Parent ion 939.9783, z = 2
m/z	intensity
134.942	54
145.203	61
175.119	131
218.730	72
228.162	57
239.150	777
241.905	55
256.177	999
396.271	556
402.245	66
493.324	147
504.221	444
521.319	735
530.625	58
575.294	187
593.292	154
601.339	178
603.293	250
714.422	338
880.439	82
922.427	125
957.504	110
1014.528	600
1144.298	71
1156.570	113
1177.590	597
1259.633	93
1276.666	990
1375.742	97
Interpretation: VRPC[Trioxidation]VVYGGADIGQQIR (85%)
Modified residues: trioxidation on C4
Formula: C79H131N25O26S
Calculated monoisotopic mass: 1877.9418 Da
Precursor mass error: +0.1 ppm
Intensity explained: 72%
Observed mass: 1877.942 Da
Residues the ladder does not order: V1-R2, P3-C4, G9-D11, G13-I16
Fragment matches: y1 at 175.119, b2-NH3 at 239.150, b2 at 256.177, b4 at 504.221, a5 at 575.294, y5 at 601.339, b5 at 603.293, y6 at 714.422, b8 at 922.427, y9 at 957.504, y10 at 1014.528, y11 at 1177.590, y12-NH3 at 1259.633, y12 at 1276.666, y13 at 1375.742

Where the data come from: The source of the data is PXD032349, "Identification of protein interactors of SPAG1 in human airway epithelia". The biological material was derived from Homo sapiens. SPAG1 immunoprecipitates were run briefly into SDS-PAGE, reduced, alkylated and digested with trypsin in gel, then desalted on C18. They were analysed by nanoLC (C18, 120 min) on a Q Exactive HF with data-dependent top-15 HCD. The peptides come from proteins digested with trypsin. Instrument and fragmentation method: Q Exactive HF, HCD.